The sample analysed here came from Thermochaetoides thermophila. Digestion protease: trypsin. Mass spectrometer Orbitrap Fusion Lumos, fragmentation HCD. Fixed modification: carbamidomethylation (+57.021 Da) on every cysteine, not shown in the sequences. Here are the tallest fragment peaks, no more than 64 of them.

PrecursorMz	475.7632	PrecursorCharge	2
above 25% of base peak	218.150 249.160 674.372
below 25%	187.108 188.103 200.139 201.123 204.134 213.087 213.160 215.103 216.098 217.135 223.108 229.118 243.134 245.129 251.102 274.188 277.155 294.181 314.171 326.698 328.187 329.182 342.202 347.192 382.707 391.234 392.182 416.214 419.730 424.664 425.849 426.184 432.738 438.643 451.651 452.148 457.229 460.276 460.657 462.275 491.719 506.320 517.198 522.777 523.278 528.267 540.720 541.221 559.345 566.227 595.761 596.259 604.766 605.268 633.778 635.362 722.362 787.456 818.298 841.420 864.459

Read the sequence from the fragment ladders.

Converting the precursor at m/z 475.7632 (2+) to neutral mass gives 949.512 Da.

Series: y; read from: C-terminus; start: water plus a proton (19.018):
y2 218.150: +199.132 = maybe A + K; order not shown
y3 347.192: +129.042 = E
y4 460.276: +113.084 = L/I
y5 559.345: +99.069 = V
y6 674.372: +115.027 = D
y7 787.456: +113.084 = L/I
Final y -> MH+: 163.06 = Y

b-ion ladder, read starting at the N-terminus, from a single proton (1.007):
b2 277.155: +276.148 = maybe L/I + Y; order not shown
b3 392.182: +115.027 = D

That gives YLDVLE[199.132]; these steps do not settle the rest. L stands for leucine or isoleucine, which have the same mass.

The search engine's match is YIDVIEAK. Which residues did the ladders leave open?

199.132: AK, 199.132 by calculation
Its calculated mass is 949.512 Da, and the precursor gives 949.512.

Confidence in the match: 0.99
Interpreted peaks: 674.372 y6, 249.160 a2, 218.150 y2, 787.456 y7, 460.276 y4, 347.192 y3, 328.187 internal IDV, 329.182 y3-H2O, 559.345 y5, 457.229 internal DVIE, 215.103 internal DV, 243.134 internal IE, 277.155 b2, 392.182 b3, 187.108 internal DV-CO, 314.171 internal IEA, 200.139 y2-H2O, 229.118 internal ID, 342.202 internal VIE, 201.123 y2-NH3, 213.160 internal VI